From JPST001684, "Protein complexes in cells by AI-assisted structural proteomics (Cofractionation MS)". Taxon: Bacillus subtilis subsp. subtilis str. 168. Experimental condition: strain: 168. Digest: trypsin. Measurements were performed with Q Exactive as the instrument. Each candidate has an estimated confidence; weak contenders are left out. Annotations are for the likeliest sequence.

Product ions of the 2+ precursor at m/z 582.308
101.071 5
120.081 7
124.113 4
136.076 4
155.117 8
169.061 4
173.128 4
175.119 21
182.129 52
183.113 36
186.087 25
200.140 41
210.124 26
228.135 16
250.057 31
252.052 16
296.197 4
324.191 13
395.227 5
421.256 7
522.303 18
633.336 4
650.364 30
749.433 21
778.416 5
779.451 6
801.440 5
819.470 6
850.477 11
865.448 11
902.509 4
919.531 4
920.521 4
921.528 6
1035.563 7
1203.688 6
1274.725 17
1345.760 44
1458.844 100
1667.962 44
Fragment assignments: 175.119 y1 +R, 778.416 y6, 865.448 y7 +S, 186.087 b2 +AN, 169.061 b2-NH3
Best match: ANLSTLM[Oxidation]IER, 0.90
Monoisotopic mass: 1162.6016 Da
Backbone bonds with an ion: 4 of 9
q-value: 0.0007
Organism: Bacillus subtilis
Observed mass: 1162.601 Da